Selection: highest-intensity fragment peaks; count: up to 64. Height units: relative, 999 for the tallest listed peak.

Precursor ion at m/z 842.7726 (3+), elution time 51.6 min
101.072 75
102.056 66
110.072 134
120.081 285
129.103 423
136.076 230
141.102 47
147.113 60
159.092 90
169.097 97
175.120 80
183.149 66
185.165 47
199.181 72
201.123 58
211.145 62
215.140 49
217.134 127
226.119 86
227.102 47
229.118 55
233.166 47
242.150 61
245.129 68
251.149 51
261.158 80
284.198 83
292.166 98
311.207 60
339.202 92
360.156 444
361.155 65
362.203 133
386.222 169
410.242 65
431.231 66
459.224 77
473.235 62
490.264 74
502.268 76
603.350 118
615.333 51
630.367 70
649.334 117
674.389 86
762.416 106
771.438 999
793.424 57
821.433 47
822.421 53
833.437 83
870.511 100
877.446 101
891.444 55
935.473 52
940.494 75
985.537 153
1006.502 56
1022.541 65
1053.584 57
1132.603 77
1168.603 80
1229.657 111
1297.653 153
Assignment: YKPGAIYFIDEPFDVPALQTGGK
Estimated probability: 99%
PTMs: none; Calculated mass: 2525.2842 Da; Matched intensity: 77%; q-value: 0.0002; Order not shown by the fragments: Y1-K2, P3-I6
Identified fragments: y1 +K 147.11, y3 +GG 261.16, y4 +T 362.20, y5 +Q 490.26, y6 +L 603.35, y7 +A 674.39, y8 +P 771.44, y8(2+) 386.22, y9 +V 870.51, y10 +D 985.54, y11 +F 1132.60, y12 +P 1229.66, y12(2+) 615.33, b2 +YK 292.17, b6 630.37, b7 +Y 793.42, b8 +F 940.49, b9 +I 1053.58, b10 +D 1168.60, b11 +E 1297.65, b11(2+) 649.33, y1-18 129.10, y5-17 473.24, internal PA-28 141.10, internal PA 169.10, internal ID-28 201.12, internal PF-28 217.13, internal PGA 226.12, internal EP 227.10, internal ID 229.12, internal LQ 242.15, internal PF 245.13, internal PGAI 339.20, internal PFD 360.16, internal PALQ 410.24, internal PFDV 459.22, internal PGAIY 502.27, imm Q 101.07, imm E 102.06, imm F 120.08, imm Y 136.08

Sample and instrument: Proteins were subjected to digestion with trypsin. Data acquired on Q Exactive.